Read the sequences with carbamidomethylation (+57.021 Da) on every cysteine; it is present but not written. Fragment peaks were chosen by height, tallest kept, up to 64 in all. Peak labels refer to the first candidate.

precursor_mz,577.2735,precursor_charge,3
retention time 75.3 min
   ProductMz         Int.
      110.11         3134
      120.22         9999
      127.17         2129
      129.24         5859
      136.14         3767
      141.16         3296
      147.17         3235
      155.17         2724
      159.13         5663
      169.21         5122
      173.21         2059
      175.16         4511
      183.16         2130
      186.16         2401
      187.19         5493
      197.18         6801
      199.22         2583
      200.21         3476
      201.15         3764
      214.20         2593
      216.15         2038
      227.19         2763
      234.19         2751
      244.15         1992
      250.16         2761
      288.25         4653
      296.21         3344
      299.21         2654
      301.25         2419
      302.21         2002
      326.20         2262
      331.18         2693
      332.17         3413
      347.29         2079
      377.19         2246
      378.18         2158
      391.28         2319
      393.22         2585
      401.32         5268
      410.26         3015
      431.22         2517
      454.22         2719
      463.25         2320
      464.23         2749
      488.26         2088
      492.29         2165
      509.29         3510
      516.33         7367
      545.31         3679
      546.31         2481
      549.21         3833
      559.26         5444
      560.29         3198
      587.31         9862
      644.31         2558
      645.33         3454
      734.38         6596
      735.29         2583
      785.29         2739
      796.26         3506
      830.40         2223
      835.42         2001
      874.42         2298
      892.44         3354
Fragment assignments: y1 +R = 175.16; y2 +L = 288.25; y3 +L = 401.32; y3++ = 201.15; y4 +D = 516.33; y5 +A = 587.31; y6 +F = 734.38; y7 +T = 835.42; y8 +G = 892.44; b2 +GE = 187.19; b3 +N = 301.25; b4 +Y = 464.23; a2 = 159.13; Imm-F = 120.22; Imm-Y = 136.14; y6 13C = 735.29
Candidate peptides: {"GENYDGTTGTFADLLR": 0.99}
PTMs: none
Formula: C74H112N20O28
Mass error: +1.8 ppm
Matched intensity: 36%
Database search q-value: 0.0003
Precursor neutral mass: 1728.799 Da
Order not shown by the fragments: G1-E2, D5-T8

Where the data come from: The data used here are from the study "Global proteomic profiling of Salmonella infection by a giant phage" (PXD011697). The sample material stems from Salmonella phage SPN3US. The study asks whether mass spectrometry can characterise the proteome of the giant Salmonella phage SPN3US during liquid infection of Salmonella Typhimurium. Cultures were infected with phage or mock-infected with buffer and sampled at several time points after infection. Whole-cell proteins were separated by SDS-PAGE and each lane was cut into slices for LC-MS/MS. The sample: material: cells; medium: M9CA medium with glucose. Digestion: trypsin. Mass spectrometer: Orbitrap Fusion Lumos. Expect fragment mass errors of up to 0.5 m/z.